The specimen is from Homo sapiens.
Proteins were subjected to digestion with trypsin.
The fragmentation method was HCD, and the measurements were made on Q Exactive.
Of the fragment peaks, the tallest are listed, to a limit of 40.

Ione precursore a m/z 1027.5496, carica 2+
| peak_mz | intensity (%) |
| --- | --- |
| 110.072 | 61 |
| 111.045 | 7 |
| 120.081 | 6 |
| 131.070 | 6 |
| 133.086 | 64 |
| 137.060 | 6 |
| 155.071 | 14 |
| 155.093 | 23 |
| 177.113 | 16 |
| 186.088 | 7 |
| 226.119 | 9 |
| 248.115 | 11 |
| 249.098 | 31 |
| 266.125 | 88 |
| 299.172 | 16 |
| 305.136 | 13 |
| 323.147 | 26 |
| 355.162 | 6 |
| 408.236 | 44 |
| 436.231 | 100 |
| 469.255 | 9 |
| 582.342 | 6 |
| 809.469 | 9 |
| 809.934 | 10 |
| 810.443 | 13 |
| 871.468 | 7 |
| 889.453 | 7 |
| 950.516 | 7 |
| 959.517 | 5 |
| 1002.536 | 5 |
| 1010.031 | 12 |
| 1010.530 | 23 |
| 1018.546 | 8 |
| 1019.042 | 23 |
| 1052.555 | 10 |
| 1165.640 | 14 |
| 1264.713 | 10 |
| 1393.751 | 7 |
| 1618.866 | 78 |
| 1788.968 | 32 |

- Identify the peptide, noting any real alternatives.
  HQGLPQEVLNENLLRFF
Reliability: near certain, 99%
Next best: -

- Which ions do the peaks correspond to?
  436.231 is b(4); 266.125 is b(2); 1618.866 is y(13); 110.072 is immonium H; 408.236 is a(4); 1788.968 is y(15); 249.098 is b(2)-NH3; 323.147 is b(3); 1019.042 is parent-NH3++; 299.172 is int QGL; 1165.640 is y(9); 305.136 is b(3)-H2O; 810.443 is y(13)++ iso1; 248.115 is b(2)-H2O; 809.934 is y(13)++; 1052.555 is y(8); 1264.713 is y(10); 809.469 is y(6); 226.119 is int PQ; 469.255 is y(3); 1018.546 is parent-H2O++; 1393.751 is y(11); 889.453 is b(8); 186.088 is int QG; 871.468 is b(15)++; 120.081 is immonium F; 355.162 is int PQE; 582.342 is y(4); 1002.536 is b(9)

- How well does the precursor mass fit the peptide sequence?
  Referenced to the computed m/z of 1027.5445, the error is +4.9 ppm.